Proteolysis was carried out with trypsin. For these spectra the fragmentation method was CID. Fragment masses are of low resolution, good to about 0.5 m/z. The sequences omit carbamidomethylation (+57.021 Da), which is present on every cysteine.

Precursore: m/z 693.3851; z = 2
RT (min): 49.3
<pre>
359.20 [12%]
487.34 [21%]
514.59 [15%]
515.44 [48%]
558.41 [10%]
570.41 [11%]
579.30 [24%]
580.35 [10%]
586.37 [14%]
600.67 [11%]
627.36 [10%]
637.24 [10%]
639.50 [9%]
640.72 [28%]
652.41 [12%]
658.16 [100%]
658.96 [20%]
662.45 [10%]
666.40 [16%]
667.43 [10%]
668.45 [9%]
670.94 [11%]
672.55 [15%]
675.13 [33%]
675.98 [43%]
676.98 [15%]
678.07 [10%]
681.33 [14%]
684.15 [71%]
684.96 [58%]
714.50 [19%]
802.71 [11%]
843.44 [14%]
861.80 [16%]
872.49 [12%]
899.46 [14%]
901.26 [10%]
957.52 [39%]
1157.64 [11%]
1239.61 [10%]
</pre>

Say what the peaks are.
y3 +VLK at 359.20, y4 +Q at 487.34, y5 +V at 586.37, y6 +Q at 714.50, y7 +E at 843.44, y8 +N at 957.52, y10 +SL at 1157.64, y10^2+ at 579.30, b8 at 899.46, b11 +QVL at 1239.61, precursor-H2O^2+ at 684.15

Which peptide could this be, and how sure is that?
1. IDSLNEQVQVLK: very strong, 99%

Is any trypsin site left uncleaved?
Zero missed sites.

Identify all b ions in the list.
b8 and b11.